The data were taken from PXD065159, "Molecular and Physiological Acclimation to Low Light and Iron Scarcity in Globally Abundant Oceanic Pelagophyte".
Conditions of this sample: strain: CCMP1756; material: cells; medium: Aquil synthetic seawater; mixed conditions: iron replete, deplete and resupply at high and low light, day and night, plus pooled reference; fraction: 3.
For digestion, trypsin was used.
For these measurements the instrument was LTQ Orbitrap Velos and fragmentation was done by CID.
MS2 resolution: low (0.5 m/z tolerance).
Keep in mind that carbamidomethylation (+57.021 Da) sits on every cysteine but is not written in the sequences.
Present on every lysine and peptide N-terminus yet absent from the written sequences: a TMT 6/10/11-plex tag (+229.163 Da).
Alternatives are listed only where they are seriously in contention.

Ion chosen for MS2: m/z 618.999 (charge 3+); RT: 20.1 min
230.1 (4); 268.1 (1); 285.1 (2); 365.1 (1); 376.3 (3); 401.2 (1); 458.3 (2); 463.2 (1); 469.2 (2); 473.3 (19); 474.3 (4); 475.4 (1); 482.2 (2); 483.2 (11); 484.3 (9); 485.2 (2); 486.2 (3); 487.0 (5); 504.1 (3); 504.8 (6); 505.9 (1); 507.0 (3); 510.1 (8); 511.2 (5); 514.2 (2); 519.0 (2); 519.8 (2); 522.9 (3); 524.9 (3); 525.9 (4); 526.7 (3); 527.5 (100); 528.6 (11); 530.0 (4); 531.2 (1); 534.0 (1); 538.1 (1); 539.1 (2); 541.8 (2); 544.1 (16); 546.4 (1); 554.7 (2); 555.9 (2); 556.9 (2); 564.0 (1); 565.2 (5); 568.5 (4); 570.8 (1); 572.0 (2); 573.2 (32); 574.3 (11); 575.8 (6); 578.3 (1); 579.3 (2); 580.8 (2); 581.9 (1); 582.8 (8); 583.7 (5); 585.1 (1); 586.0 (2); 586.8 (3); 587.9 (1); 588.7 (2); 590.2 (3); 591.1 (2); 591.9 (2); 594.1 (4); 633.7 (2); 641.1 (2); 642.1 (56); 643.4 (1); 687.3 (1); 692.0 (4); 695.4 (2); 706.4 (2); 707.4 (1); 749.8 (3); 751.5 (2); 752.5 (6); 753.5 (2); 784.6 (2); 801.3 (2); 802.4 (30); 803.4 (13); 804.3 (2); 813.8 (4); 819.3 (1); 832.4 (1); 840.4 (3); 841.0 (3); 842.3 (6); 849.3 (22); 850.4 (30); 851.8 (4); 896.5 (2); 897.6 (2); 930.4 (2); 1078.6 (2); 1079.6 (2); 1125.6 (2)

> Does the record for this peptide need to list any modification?
No, nothing to report.

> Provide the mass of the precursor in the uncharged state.
The m/z less the proton mass (1.00728), all multiplied by 3, is 1853.975 Da.

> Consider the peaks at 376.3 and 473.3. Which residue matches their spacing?
The residue matching the gap of 97.0 is proline (P), residue mass 97.1.

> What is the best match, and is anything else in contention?
GGGGDGGDGARQPAPK
ID confidence: high, 99%

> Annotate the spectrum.
527.5	y8²⁺
642.1	y11²⁺
573.2	b5
802.4	b8
473.3	y2
544.1	b11²⁺ or y3
803.4	b8 M+1
574.3	b5 M+1
692.0	b14²⁺
474.3	y2 M+1
376.3	y1

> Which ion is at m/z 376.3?
Assignment for m/z 376.3: y1, i.e. the last residue (K), charge 1+.

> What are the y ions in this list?
y1, y2, y8 and y11.

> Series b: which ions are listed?
b5, b8 and b14.

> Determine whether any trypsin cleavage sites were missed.
Count: 1. Location: after R11.